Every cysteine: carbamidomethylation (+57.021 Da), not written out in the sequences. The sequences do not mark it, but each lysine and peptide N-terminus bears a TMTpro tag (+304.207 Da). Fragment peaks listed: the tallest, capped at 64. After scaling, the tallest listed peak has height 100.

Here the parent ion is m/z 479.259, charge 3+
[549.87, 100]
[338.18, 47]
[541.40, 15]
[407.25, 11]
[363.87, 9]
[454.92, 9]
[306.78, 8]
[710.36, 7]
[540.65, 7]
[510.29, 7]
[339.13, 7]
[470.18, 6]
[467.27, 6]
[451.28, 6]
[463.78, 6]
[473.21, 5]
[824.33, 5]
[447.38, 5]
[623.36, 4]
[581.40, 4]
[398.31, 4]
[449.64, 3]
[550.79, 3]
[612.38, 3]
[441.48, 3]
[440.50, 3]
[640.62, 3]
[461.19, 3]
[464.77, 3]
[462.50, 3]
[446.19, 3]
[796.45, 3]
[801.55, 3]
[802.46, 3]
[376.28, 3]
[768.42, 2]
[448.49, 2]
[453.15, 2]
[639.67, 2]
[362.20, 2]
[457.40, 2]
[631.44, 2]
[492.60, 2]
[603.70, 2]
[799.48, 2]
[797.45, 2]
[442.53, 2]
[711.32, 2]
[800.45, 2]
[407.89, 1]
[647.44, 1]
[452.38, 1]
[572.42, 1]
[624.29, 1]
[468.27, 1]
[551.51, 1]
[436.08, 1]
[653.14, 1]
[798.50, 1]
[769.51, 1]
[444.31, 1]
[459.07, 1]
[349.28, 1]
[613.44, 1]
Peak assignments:
  338.18 y2
  453.15 y3
  510.29 y4
  623.36 y5
  710.36 y6
  824.33 y7
  362.20 b1
  612.38 b3
  363.87 b4(2+)
  407.25 b5(2+)
  463.78 b6(2+)
  549.87 b8(2+)
  631.44 b9(2+)
  454.92 b6-H2O(2+)
  447.38 a2
  613.44 b3 iso1
  624.29 y5 iso1
  711.32 y6 iso1
Best candidate: GIHNSIGDYR, 99%
Elemental formula: C56[13C]7H99N17[15N]2O19 | Bond coverage: 8 of 9 | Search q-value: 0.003 | Source protein: Desmoplakin (DSP, P15924) | Protein positions: 223-232 | Taxon: Homo sapiens | Measured neutral mass: 1434.755 Da | Stretches of unproven order: I2-H3

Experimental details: Sample source (organism): Homo sapiens. Recorded for this sample: material: retina (macular punch inferior to fovea); mixed in multiplex: post-mortem interval 12 h and 18 h, 7 donors; fraction: high pH fraction 21% acetonitrile. The protease here was trypsin. Acquired on Orbitrap Eclipse with CID. Low-resolution MS/MS; allow 0.5 m/z on fragment masses.